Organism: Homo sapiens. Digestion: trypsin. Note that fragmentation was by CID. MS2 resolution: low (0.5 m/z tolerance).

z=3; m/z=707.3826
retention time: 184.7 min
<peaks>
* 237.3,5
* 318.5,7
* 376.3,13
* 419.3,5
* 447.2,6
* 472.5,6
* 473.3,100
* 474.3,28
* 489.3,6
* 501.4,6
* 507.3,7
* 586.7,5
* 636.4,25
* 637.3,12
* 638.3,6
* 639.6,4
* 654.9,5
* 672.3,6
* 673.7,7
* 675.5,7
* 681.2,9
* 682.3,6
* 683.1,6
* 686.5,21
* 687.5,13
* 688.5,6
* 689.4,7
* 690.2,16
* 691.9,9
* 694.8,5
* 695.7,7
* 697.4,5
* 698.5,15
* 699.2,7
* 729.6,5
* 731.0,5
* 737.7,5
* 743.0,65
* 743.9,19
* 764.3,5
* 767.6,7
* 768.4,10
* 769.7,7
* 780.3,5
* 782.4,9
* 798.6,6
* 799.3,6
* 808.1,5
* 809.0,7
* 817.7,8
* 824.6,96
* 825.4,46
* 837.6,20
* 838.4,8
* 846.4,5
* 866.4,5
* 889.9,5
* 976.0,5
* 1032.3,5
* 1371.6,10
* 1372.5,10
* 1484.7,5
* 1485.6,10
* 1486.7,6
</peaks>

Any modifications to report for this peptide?
Yes, as follows: a TMT 6/10/11-plex tag on K15.

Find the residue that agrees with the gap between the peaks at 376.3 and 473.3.
A difference of 97.0 is observed; it matches proline (P), residue mass 97.1.

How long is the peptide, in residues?
Peptide length = 15 residues.

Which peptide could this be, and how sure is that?
YGLIPEEFFQFLYPK[TMT6plex]
Assignment confidence: 0.99
Competing matches: none

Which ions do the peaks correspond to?
376.3 y1+; 473.3 y2+; 237.3 y2++; 636.4 y3+; 837.6 y11++; 447.2 b4+; 1371.6 b11+; 686.5 b11++; 1484.7 b12+; 743.0 b12++; 824.6 b13++; 419.3 a4+; 474.3 y2+ isotope; 637.3 y3+ isotope; 1372.5 b11+ isotope

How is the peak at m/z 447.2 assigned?
m/z 447.2: b4+, the first 4 residues (YGLI), charge 1+.

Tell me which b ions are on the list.
b4, b11, b12 and b13.

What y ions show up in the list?
y1, y2, y3 and y11.

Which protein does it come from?
ATP synthase peripheral stalk subunit b, mitochondrial (ATP5PB, P24539), residues 56 to 70.